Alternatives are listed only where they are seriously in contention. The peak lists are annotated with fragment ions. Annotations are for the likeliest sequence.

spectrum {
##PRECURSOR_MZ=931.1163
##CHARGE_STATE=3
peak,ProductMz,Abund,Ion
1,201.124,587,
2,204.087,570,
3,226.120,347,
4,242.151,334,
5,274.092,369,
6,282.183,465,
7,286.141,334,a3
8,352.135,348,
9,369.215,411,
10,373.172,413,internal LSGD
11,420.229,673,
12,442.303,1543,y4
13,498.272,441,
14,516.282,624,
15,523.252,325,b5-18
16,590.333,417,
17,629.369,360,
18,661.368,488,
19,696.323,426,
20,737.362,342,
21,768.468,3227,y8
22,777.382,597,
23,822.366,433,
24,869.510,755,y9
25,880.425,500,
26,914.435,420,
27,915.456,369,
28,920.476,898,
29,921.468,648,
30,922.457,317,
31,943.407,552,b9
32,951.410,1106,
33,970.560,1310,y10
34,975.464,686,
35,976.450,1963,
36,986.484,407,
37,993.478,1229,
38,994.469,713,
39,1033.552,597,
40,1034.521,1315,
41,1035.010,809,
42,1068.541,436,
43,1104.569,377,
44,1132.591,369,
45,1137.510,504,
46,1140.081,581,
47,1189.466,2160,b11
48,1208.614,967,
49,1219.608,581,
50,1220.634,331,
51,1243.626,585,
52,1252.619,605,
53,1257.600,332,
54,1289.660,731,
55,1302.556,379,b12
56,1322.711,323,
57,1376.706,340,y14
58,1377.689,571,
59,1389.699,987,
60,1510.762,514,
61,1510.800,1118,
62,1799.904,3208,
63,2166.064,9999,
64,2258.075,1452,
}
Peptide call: EPSLNTDDAMDILSGDFTTPASAPVVK
P(correct): 0.90
Modifications: none | Formula: C120H191N29O45S | Monoisotopic mass: 2790.3270 Da | Share of listed intensity explained: 20% | Observed mass: 2790.327 Da | Residues whose order the peaks leave open: E1-A9, M10-D11, S14-F17, P20-A23, P24-K27

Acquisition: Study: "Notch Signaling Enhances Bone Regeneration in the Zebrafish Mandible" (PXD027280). Organism: Danio rerio. Recorded for this sample: material: regenerating mandible tissue. The digest was prepared with trypsin. Instrument for these spectra: Q Exactive HF. Fragment peaks have been charge-reduced to 1+ wherever their charge could be determined.